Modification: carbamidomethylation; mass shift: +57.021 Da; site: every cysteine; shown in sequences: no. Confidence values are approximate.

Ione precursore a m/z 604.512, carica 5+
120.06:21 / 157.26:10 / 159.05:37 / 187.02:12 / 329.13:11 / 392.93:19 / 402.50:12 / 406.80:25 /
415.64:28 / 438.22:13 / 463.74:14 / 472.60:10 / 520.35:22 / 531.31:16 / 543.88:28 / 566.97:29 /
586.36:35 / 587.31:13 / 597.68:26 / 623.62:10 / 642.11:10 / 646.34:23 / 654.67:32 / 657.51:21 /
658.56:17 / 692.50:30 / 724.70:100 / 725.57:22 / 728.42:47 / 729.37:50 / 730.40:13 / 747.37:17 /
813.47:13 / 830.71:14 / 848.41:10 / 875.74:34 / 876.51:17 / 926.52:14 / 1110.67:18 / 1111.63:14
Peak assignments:
120.06,imm F
159.05,imm W
438.22,y(8) 2+
531.31,b(5)
566.97,y(10) 2+
586.36,y(5)
587.31,y(5) isotope
623.62,y(11) 2+
646.34,b(6)
654.67,y(17) 3+
657.51,y(6)
724.70,y(19) 3+
728.42,y(7)
729.37,b(7)-H2O
730.40,b(7)-H2O isotope
747.37,b(7)
848.41,b(8)
875.74,y(8)
Peptide call: ARDTSDTTPLTTRDELIAWFAAGEKPR (prob. 99%)
Modifications: none | Chemical formula: C131H208N38O44 | Calculated monoisotopic mass: 3017.5207 Da | Explained intensity: 57% | Cleavages seen: 11 of 26 | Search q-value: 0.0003 | Observed mass: 3017.524 Da

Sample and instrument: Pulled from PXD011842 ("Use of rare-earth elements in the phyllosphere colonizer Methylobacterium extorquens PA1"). Sample origin: Methylorubrum extorquens PA1. Sample details: strain: PA1; material: bacterial cells. The digest was prepared with trypsin. Precursors were fragmented using HCD; instrument: Orbitrap Fusion. Fragment m/z values are accurate only to about 0.5.